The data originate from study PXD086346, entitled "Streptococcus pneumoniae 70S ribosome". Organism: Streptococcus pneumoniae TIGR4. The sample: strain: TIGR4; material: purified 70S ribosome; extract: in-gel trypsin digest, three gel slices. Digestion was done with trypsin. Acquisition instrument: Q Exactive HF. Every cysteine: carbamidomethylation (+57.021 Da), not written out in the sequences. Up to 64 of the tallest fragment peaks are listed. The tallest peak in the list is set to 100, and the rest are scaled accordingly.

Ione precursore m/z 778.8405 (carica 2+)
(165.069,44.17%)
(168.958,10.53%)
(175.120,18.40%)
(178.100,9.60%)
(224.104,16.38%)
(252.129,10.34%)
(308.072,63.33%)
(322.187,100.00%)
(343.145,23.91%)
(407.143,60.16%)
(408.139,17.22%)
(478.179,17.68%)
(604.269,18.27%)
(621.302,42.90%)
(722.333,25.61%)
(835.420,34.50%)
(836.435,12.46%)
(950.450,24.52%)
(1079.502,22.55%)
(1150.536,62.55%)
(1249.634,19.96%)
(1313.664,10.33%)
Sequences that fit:
- M[Oxidation]CVAEDITPSDFR, 99%
Modified residues: oxidation on M1
Chemical formula: C64H101N17O24S2
Theoretical neutral mass: 1555.6647 Da
Explained intensity: 77%
Bond coverage: 9 of 12
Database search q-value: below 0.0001
Protein: Riboflavin biosynthesis protein RibBA (ribAB, A0A0H2UN41)
Protein positions: 109-121
Species: Streptococcus pneumoniae
Order not shown by the fragments: M1-C2, P9-D11
Assigned peaks: 175.120 y1, 322.187 y2, 621.302 y5, 722.333 y6, 835.420 y7, 950.450 y8, 1079.502 y9, 1150.536 y10, 308.072 b2, 407.143 b3, 478.179 b4, 604.269 y5-NH3, 343.145 b3-CH4SO